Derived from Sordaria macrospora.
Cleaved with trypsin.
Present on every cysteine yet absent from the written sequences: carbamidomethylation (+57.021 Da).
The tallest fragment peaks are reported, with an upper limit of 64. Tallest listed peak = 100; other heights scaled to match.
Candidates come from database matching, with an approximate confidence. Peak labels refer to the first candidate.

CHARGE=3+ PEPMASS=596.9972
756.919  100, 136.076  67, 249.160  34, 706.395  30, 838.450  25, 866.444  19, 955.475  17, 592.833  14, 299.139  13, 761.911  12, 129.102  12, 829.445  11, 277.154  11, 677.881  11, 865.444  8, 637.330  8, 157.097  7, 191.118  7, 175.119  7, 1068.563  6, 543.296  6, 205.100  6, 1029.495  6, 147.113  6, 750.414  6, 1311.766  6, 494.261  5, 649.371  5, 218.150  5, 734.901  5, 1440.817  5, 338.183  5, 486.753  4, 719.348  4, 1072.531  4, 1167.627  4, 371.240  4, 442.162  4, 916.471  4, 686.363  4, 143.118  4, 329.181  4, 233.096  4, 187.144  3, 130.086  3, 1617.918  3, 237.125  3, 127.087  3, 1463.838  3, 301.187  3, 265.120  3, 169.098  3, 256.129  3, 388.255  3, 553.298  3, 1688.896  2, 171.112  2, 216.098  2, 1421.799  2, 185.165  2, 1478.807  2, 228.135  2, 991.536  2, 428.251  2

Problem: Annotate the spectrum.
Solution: 175.119 (y1); 719.348 (y6); 486.753 (y8++); 543.296 (y9++); 592.833 (y10++); 649.371 (y11++); 677.881 (y12++); 706.395 (y13++); 756.919 (y14++); 838.450 (y15++); 277.154 (b2); 955.475 (y8-NH3); 1068.563 (y9-NH3); 1167.627 (y10-NH3); 829.445 (y15-H2O++); 249.160 (a2); 143.118 (int(GI-CO)); 171.112 (int(GI)); 216.098 (int(TGG)); 228.135 (int(GGI)); 237.125 (int(YT-CO)); 265.120 (int(YT)); 329.181 (int(TGGI)); 136.076 (Y immonium)

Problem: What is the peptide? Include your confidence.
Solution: IYTGGIVLPRPVSTCR
Confidence: 99%

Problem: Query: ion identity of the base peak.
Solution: The ion y14++ accounts for m/z 756.919: the last 14 residues (TGGIVLPRPVSTCR), charge 2+.

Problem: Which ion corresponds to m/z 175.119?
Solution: The identity of the m/z 175.119 peak is y1: the last residue (R), charge 1+.

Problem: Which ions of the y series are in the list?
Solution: y1, y6, y8, y9, y10, y11, y12, y13, y14 and y15.

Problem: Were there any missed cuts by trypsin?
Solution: No missed sites.